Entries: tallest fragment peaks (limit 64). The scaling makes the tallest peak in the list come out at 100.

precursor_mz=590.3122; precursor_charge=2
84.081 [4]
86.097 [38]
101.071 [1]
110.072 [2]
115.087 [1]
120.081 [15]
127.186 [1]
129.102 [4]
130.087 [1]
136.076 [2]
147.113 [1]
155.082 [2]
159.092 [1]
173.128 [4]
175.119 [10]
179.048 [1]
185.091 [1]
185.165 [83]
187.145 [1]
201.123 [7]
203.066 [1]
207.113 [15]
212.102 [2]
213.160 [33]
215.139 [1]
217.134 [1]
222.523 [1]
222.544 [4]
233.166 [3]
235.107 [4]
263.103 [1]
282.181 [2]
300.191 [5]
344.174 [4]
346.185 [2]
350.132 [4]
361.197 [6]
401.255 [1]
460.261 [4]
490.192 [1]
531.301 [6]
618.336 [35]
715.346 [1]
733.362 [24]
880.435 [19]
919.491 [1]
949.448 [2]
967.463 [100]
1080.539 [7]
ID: VLSFDSAVWR, very strong, 99%
Modifications: none
Formula: C55H82N14O15
Mass error: +1.2 ppm
Intensity explained: 91%
Protein's organism: Verticillium dahliae
Neutral mass: 1178.610 Da
Order taken from the database: none
Ion assignments: immonium L/I 86.097 | immonium F 120.081 | immonium W 159.092 | internal LS-CO 173.128 | y1 175.119 | a2 185.165 | internal LS 201.123 | internal DS 203.066 | internal SF-CO 207.113 | b2 213.160 | internal SF 235.107 | internal FD 263.103 | b3-H2O 282.181 | b3 300.191 | y2-NH3 344.174 | internal SFD 350.132 | y2 361.197 | y3 460.261 | y4 531.301 | y5 618.336 | y6-H2O 715.346 | y6 733.362 | y7 880.435 | y8-H2O 949.448 | y8 967.463 | y9 1080.539

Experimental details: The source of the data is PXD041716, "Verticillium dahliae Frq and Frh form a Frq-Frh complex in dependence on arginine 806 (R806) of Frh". Sample origin: Verticillium dahliae JR2. Conditions of this sample: strain: JR2; material: mycelium; medium: simulated xylem medium; time: 2 days; extract: GFP pull-down eluate. Proteins were subjected to digestion with trypsin. These spectra were measured on Q Exactive HF. Processing: isotope clusters collapsed and converted to charge 1; other peaks left as measured.